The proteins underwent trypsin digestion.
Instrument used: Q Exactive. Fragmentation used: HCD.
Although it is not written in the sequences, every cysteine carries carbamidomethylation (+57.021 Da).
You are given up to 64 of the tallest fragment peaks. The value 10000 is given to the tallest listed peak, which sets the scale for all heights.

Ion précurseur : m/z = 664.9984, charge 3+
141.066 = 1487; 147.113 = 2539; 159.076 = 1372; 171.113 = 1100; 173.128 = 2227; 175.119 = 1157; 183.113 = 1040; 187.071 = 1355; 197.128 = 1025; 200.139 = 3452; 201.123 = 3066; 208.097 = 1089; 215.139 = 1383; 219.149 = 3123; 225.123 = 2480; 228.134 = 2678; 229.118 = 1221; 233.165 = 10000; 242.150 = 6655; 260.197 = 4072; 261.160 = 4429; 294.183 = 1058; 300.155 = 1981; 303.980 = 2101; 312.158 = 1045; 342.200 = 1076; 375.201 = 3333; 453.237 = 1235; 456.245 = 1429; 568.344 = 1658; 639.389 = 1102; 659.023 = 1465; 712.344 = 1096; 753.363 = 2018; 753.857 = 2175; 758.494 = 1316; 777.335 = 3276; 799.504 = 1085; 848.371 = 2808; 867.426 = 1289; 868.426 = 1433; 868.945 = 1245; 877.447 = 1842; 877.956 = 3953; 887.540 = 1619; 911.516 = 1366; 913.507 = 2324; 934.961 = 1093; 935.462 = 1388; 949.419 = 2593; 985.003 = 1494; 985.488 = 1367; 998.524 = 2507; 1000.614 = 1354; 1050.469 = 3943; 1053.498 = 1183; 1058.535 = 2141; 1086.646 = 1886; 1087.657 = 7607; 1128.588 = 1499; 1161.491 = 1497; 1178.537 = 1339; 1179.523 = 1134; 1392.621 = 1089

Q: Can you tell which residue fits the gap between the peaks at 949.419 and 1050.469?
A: The interval measures 101.050 and matches threonine (T), residue mass 101.048.

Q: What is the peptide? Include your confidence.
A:
* LFNILDVQTTAGECHFK	very high

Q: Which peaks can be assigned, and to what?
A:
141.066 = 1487 ?; 147.113 = 2539 y1; 159.076 = 1372 ?; 171.113 = 1100 ?; 173.128 = 2227 ?; 175.119 = 1157 ?; 183.113 = 1040 ?; 187.071 = 1355 ?; 197.128 = 1025 ?; 200.139 = 3452 ?; 201.123 = 3066 ?; 208.097 = 1089 ?; 215.139 = 1383 ?; 219.149 = 3123 ?; 225.123 = 2480 ?; 228.134 = 2678 ?; 229.118 = 1221 ?; 233.165 = 10000 a2; 242.150 = 6655 ?; 260.197 = 4072 ?; 261.160 = 4429 b2; 294.183 = 1058 y2; 300.155 = 1981 ?; 303.980 = 2101 ?; 312.158 = 1045 ?; 342.200 = 1076 int(ILD); 375.201 = 3333 b3; 453.237 = 1235 ?; 456.245 = 1429 int(NILD); 568.344 = 1658 ?; 639.389 = 1102 ?; 659.023 = 1465 ?; 712.344 = 1096 ?; 753.363 = 2018 y13^2+; 753.857 = 2175 ?; 758.494 = 1316 ?; 777.335 = 3276 y6; 799.504 = 1085 ?; 848.371 = 2808 y7; 867.426 = 1289 ?; 868.426 = 1433 ?; 868.945 = 1245 ?; 877.447 = 1842 ?; 877.956 = 3953 ?; 887.540 = 1619 ?; 911.516 = 1366 ?; 913.507 = 2324 ?; 934.961 = 1093 ?; 935.462 = 1388 ?; 949.419 = 2593 y8; 985.003 = 1494 ?; 985.488 = 1367 ?; 998.524 = 2507 ?; 1000.614 = 1354 ?; 1050.469 = 3943 y9; 1053.498 = 1183 ?; 1058.535 = 2141 ?; 1086.646 = 1886 ?; 1087.657 = 7607 ?; 1128.588 = 1499 b10-NH3; 1161.491 = 1497 y10-NH3; 1178.537 = 1339 y10; 1179.523 = 1134 ?; 1392.621 = 1089 y12

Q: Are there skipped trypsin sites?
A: No.